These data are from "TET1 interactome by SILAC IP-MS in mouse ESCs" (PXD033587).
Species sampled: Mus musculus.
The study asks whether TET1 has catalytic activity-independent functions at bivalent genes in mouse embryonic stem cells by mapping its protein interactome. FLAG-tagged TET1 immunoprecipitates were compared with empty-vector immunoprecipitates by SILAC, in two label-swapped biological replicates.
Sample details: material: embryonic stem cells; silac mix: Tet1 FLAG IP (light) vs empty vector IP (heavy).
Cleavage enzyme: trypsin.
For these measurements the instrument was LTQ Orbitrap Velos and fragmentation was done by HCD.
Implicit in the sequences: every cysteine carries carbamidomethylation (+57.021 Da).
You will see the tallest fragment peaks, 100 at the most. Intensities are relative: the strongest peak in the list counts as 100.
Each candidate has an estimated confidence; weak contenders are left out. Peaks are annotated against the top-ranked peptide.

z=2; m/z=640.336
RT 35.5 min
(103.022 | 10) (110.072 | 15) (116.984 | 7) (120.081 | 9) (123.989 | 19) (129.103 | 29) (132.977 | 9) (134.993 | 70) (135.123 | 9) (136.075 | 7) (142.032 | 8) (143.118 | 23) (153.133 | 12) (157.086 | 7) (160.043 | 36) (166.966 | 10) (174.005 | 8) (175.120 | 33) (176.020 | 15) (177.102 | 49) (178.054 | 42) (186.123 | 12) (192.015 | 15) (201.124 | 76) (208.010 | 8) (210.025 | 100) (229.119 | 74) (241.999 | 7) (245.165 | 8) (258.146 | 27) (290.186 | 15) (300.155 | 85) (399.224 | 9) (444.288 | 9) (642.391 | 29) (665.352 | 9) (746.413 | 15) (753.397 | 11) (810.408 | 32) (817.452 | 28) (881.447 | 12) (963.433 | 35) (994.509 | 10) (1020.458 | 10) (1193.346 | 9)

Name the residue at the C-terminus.
Lysine, K.

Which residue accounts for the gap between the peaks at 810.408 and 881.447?
The spacing of 71.039 matches alanine (A), whose residue mass is 71.037.

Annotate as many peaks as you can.
| m/z | ion |
|---|---|
| 153.133 | y1+ +K(+6.02) |
| 753.397 | y6+ |
| 810.408 | y7+ +G |
| 881.447 | y8+ +A |
| 229.119 | b2+ +DL |
| 300.155 | b3+ +A |
| 399.224 | b4+ +V |
| 135.123 | y1-H2O+ |
| 746.413 | y7-CH4SO+ |
| 817.452 | y8-CH4SO+ |
| 201.124 | a2+ |

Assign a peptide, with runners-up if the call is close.
DLAVAGPEM(+15.99)QVK(+6.02), probability 99%

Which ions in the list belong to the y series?
y1, y6, y7 and y8.